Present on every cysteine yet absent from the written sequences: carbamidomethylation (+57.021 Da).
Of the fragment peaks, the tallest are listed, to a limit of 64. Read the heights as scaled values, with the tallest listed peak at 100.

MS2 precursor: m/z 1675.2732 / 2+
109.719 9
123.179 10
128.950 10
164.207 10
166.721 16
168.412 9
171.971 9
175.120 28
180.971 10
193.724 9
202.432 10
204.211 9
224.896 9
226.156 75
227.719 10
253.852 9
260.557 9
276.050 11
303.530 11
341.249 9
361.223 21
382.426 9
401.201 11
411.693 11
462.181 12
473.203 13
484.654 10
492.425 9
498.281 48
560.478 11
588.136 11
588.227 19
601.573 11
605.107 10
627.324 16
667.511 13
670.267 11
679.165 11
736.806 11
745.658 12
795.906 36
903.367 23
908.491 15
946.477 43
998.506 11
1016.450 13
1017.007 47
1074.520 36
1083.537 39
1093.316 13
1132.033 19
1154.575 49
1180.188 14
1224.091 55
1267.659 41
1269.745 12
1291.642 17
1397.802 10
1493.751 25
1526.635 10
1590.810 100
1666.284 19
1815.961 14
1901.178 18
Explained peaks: 175.120 = y1 +R, 361.223 = y3 +SV, 498.281 = y4 +H, 627.324 = y5 +E, 946.477 = y8 +GYV, 1083.537 = y9 +H, 1154.575 = y10 +A, 1267.659 = y11 +I, 1493.751 = y13 +PE, 1590.810 = y14 +P, 1815.961 = y16 +PK, 908.491 = y16++, 1017.007 = y18++ +GC, 1074.520 = y19++ +D, 1132.033 = y20++ +D, 1224.091 = y22++ +IA, 473.203 = b5, 588.227 = b6 +D, 903.367 = b9 +VTD, 1016.450 = b10 +I, 670.267 = b7-NH3, 1666.284 = p-H2O++, 226.156 = internal-PK, 401.201 = internal-TDIA
Candidate peptides:
1. VDSGNDVTDIADDGCPKPPEIAHGYVEHSVR (high, 99%)
Chemical formula: C141H217N41O52S
Explained intensity: 63%
Protein match: Haptoglobin (HP, P00738)
Residues: 19-49
Protein's organism: Homo sapiens
Measured neutral mass: 3348.532 Da

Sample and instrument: The material is from Homo sapiens. Sample conditions: clinical group: histologically normal; time: adult; material: heart; extract: basic reversed-phase peptide fractionation; method: basic reversed-phase fractionation, LTQ Orbitrap Velos; fraction: 22. Precursor fragmentation: HCD.